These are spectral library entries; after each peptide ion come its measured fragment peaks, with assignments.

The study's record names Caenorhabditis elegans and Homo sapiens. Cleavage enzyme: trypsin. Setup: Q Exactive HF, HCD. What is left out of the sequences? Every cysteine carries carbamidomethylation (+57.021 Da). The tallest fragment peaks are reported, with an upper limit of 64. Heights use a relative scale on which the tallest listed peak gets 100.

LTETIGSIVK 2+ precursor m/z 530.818
74.061	6	Imm-T
84.045	3	Imm-E-H2O
84.082	3	Imm-K-NH3
86.097	100	Imm-L/I
89.072	2	?
102.055	7	Imm-E
120.081	2	?
125.107	6	?
129.102	9	y1-H2O
130.086	5	y1-NH3
136.076	15	?
142.123	18	?
143.119	2	int(IG-CO)
147.113	14	y1
152.107	10	?
169.134	9	?
171.113	3	int(IG)
171.149	6	?
175.119	5	?
183.076	2	?
187.144	48	a2
197.129	24	b2-H2O
200.103	4	?
201.123	2	int(SI)
203.103	8	int(TE-CO)
213.087	7	int(TE-H2O)
215.139	23	b2
231.097	10	int(TE)
240.134	6	int(IGS-H2O)
246.181	11	y2
249.160	5	?
258.145	8	int(IGS)
271.140	3	?
277.156	2	?
302.704	4	?
314.135	4	int(TET-H2O)
326.169	7	b3-H2O
332.145	4	int(TET)
341.182	4	?
357.214	3	int(GSIV)
359.265	5	y3
383.195	2	?
399.223	3	?
446.300	4	y4
452.206	3	?
454.267	3	?
459.267	3	?
465.269	2	y9-H2O²⁺
470.223	7	?
488.241	3	?
503.319	22	y5
560.313	7	?
583.311	3	?
616.409	12	y6
684.413	3	?
717.451	18	y7
723.379	4	?
785.452	2	?
810.469	2	?
828.482	4	y8-H2O
846.497	20	y8
861.484	3	?
929.520	3	?
947.539	15	y9
Chance of being right: 99%

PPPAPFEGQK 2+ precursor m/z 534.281
84.045	14	Imm-E-H2O
84.081	28	Imm-K-NH3
86.097	49	?
98.061	35	?
101.072	11	Imm-Q
102.056	12	Imm-E
110.072	30	?
120.081	19	Imm-F
126.055	62	?
129.066	6	?
129.103	53	y1-H2O
130.086	23	y1-NH3
136.076	11	?
141.102	24	int(PA-CO)
143.118	12	?
147.113	39	y1
157.133	5	?
167.118	20	a2
169.097	26	int(PA)
175.119	26	?
180.063	6	?
181.096	7	?
183.113	8	?
183.149	6	?
185.165	5	?
187.145	6	?
195.113	21	b2
204.134	7	?
208.109	6	?
209.093	7	?
213.033	16	?
215.139	5	?
220.119	8	?
221.104	8	?
225.100	9	?
240.134	5	?
245.127	8	int(PF)
248.115	6	?
249.098	19	?
257.161	5	y2-H2O
258.144	8	y2-NH3
266.151	13	int(PPA)
332.193	18	y3
353.182	23	y6²⁺
363.204	10	b4
374.173	11	int(PFE)
378.139	7	?
437.228	29	y8²⁺
461.236	8	y4
485.754	100	y9²⁺
559.252	6	int(PFEGQ)
576.260	5	?
608.304	6	y5
639.310	6	?
672.439	9	?
688.330	11	y6-NH3
689.343	6	?
705.358	63	y6
776.397	17	y7
786.395	5	?
801.490	10	?
824.391	5	?
873.448	54	y8
970.502	16	y9
Chance of being right: 99%

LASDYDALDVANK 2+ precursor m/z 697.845
129.102	16	y1-H2O
130.086	4	y1-NH3
131.082	4	int(AS-CO)
136.076	33	Imm-Y
147.113	11	y1
157.061	5	?
157.134	100	a2
159.077	5	int(AS)
175.072	4	int(SD-CO)
185.128	79	b2
187.072	5	int(DA)
194.077	4	?
203.066	13	int(SD)
210.044	6	?
210.063	6	?
215.101	4	int(DV)
221.718	4	?
226.118	7	?
244.129	8	y2-NH3
251.102	9	int(DY-CO)
256.093	8	int(ASD-H2O)
261.156	29	y2
272.160	10	b3
274.103	11	int(ASD)
279.098	9	int(DY)
300.153	8	int(DAL)
302.710	4	?
315.168	4	y3-NH3
328.184	5	int(LDV)
332.193	37	y3
350.134	7	int(YDA)
366.127	6	int(SDY)
369.176	7	b4-H2O
387.187	8	b4
394.127	6	int(DYD)
415.181	10	int(DALD)
431.261	27	y4
465.162	5	int(DYDA)
481.158	7	int(SDYD)
504.244	5	?
514.252	4	?
529.261	4	y5-NH3
534.184	7	?
546.289	21	y5
552.194	11	?
578.245	11	?
585.290	5	?
620.250	4	?
659.372	16	y6
665.281	7	b6
730.405	18	y7
780.311	6	?
817.347	4	?
845.439	25	y8
1008.496	18	y9
1123.516	13	?
1147.307	4	?
1210.559	23	y11
1281.582	10	?
Chance of being right: 99%

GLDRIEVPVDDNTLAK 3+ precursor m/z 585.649
127.087	13	?
129.102	52	y1-H2O
130.087	39	y1-NH3
136.076	65	?
143.118	42	a2
147.113	62	y1
155.082	17	?
155.118	16	?
157.134	37	?
169.098	13	?
169.134	53	?
171.113	29	b2
173.092	11	?
173.129	32	?
175.119	44	?
181.097	13	?
183.113	19	?
183.150	26	?
183.186	29	?
185.129	38	?
185.166	19	?
197.129	30	?
199.108	14	?
199.181	12	?
201.123	52	y2-NH3
211.145	20	?
211.180	37	?
212.103	12	?
213.160	13	?
215.139	20	?
218.151	21	y2
219.113	19	?
227.102	11	?
228.135	14	?
229.118	23	?
230.114	23	?
233.166	30	?
239.175	30	?
242.150	24	?
258.145	14	a3
267.115	15	?
286.140	15	b3
312.156	22	int(PVD)
322.213	24	?
340.223	14	?
363.187	11	?
376.221	12	?
391.213	15	?
442.240	12	b4
486.754	26	y9²⁺
618.322	18	?
656.373	27	a6
684.369	100	b6
731.402	32	?
755.453	27	?
757.474	14	?
776.379	51	y7
783.439	55	b7
830.471	12	?
875.445	27	y8
877.435	14	?
910.453	16	?
931.521	20	?
972.501	23	y9
Chance of being right: 99%

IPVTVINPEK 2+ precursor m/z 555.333
84.045	4	Imm-E-H2O
84.081	8	Imm-K-NH3
86.097	100	Imm-L/I
87.056	3	Imm-N
101.072	3	?
102.056	5	Imm-E
110.072	9	?
120.081	22	?
129.102	13	y1-H2O
130.086	8	y1-NH3
136.076	11	?
143.118	3	?
147.113	17	y1
152.071	3	?
157.134	19	?
159.077	3	?
169.134	37	int(PV-CO)
171.113	4	?
173.129	15	int(VT-CO)
175.119	8	?
183.113	2	int(VT-H2O)
183.149	12	a2
185.128	11	?
185.165	4	int(VI-CO)
187.144	3	?
197.129	22	int(PV)
201.123	12	int(VT)
203.103	2	?
205.098	2	?
207.112	4	?
211.144	12	b2
213.160	3	int(VI)
215.139	7	?
227.103	3	int(PE)
228.134	2	int(IN)
234.146	3	?
258.146	3	y2-H2O
260.198	3	?
280.166	3	int(PVT-H2O)
282.183	2	?
298.176	7	int(PVT)
307.143	12	?
315.204	2	?
320.124	3	?
373.208	20	y3
378.179	7	?
379.235	2	?
397.245	4	int(PVTV)
435.153	3	?
470.224	3	y4-NH3
487.252	8	y4
489.787	5	y9-H2O²⁺
491.266	5	?
498.791	10	y9²⁺
600.336	9	y5
606.297	2	?
699.403	6	y6
795.368	3	?
800.452	29	y7
810.384	4	?
899.523	10	y8
925.411	6	?
996.438	3	?
996.595	2	?
Chance of being right: 99%